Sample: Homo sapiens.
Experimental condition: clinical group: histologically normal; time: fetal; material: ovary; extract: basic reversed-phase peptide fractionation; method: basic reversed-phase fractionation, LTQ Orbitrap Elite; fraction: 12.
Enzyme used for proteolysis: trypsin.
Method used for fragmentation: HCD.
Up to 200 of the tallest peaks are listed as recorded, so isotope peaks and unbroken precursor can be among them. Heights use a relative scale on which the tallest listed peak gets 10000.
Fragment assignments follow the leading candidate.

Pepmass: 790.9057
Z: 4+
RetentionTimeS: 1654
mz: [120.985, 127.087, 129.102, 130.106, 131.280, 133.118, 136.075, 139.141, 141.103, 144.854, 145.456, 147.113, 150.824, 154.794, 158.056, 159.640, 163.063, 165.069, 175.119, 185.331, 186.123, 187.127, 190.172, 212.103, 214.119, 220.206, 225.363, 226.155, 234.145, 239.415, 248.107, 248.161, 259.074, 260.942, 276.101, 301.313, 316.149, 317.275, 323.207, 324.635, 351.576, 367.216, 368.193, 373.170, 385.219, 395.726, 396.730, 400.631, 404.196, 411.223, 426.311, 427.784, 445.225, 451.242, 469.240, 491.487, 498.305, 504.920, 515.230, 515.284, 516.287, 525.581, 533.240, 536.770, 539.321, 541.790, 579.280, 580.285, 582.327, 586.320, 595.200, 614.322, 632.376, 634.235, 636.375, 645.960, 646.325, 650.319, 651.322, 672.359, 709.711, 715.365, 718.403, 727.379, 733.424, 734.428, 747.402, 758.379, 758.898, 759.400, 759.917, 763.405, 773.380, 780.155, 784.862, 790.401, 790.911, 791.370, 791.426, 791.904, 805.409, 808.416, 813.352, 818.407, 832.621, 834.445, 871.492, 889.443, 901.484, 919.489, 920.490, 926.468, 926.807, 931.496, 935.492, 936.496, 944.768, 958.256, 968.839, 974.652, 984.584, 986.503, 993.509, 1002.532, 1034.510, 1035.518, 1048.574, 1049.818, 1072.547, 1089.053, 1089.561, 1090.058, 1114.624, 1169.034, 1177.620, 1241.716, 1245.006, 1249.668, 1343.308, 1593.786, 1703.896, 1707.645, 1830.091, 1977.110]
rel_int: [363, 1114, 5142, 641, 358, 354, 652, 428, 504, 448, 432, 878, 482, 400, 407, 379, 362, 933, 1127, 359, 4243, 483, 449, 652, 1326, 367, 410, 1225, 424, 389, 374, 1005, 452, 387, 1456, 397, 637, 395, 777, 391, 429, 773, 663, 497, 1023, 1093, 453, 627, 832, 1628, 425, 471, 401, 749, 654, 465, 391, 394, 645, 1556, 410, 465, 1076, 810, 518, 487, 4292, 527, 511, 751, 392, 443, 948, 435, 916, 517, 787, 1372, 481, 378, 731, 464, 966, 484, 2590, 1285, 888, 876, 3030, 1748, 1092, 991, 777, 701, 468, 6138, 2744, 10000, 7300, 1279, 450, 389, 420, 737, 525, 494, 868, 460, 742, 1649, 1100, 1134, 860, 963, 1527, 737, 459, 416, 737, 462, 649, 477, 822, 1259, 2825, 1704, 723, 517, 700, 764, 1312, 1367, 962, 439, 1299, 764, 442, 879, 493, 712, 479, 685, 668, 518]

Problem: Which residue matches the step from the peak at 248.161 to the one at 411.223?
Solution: The residue mass of tyrosine (Y) is 163.063, which matches the gap of 163.062.

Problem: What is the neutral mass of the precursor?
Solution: Neutral mass = 4 × (m/z − 1.00728) = 3159.594 Da.

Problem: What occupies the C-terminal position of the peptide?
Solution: K, lysine.

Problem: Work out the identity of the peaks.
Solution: y1-H2O (129.102); y1-H2O isotope (130.106); immonium Y (136.075); y1 (147.113); b1 (158.056); y2 (248.161); internal PPK (323.207); y6^2+ (367.216); b3-NH3 (368.193); internal EDK (373.170); b3 (385.219); y7^2+ (395.726); y3 (411.223); y8-H2O^2+ (451.242); b4 (498.305); y4 (539.321); y5 (636.375); b18^3+ (709.711); y6 (733.424); y6 isotope (734.428); p^4+ (790.911); y8-H2O (901.484); y8 (919.489); y8 isotope (920.490); y25^3+ (968.839); y9 (1034.510); y9 isotope (1035.518); y19^2+ (1089.053); y19^2+ isotope (1089.561); y19^2+ 2nd isotope (1090.058); y14 (1593.786)

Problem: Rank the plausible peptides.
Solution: [+43.0058]-NVKLNEDKPKETKSEETLDEGPPKYTK
P(correct): 0.95